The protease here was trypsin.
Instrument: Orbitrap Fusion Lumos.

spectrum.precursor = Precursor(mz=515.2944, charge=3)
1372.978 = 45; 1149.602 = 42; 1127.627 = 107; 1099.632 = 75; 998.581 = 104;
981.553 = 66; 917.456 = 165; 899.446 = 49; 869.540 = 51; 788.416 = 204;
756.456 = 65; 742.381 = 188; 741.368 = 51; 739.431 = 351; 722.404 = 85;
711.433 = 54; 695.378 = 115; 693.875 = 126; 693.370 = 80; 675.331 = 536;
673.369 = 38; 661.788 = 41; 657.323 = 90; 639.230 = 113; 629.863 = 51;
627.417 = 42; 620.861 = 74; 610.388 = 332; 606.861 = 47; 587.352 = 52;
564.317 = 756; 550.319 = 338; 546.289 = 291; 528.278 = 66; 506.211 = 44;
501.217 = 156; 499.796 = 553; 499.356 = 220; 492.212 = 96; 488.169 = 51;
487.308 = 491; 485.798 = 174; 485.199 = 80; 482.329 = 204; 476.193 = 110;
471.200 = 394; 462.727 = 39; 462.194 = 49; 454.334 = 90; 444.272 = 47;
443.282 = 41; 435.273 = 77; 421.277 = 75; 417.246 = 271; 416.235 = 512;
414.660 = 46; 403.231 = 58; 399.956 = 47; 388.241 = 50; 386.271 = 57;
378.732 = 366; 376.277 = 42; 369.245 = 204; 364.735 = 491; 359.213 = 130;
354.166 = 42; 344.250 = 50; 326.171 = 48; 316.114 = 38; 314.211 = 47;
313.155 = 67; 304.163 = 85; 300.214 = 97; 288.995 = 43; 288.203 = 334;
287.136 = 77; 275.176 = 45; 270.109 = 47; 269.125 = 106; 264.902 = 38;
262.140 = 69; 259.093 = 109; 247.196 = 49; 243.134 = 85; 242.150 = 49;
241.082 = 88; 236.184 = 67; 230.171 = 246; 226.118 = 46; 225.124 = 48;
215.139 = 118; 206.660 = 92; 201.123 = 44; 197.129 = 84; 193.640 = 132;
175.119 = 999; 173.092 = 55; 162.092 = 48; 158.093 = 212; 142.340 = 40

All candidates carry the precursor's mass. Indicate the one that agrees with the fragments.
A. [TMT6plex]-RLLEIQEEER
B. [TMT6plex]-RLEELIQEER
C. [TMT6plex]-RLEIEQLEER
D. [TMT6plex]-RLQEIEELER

Selected: D, [TMT6plex]-RLQEIEELER. Matches among the b and y ions: 6 for A, 6 for B, 9 for C and 21 for D.

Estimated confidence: 0.99
Explained peaks: 175.119 = y1, 304.163 = y2, 417.246 = y3, 546.289 = y4, 675.331 = y5, 788.416 = y6, 917.456 = y7, 386.271 = b1, 193.640 = b1^2, 499.356 = b2, 627.417 = b3, 314.211 = b3^2, 756.456 = b4, 378.732 = b4^2, 869.540 = b5, 435.273 = b5^2, 998.581 = b6, 499.796 = b6^2, 1127.627 = b7, 564.317 = b7^2, 620.861 = b8^2, 158.093 = y1-17, 287.136 = y2-17, 528.278 = y4-18, 657.323 = y5-18, 899.446 = y7-18, 482.329 = b2-17, 610.388 = b3-17, 739.431 = b4-17, 981.553 = b6-17, 1099.632 = a7, 215.139 = internal-EI-28, 225.124 = internal-EI-18, 241.082 = internal-EE-18, 242.150 = internal-LQ, 243.134 = internal-EI, 259.093 = internal-EE, 501.217 = internal-EIEE, 230.171 = intact tag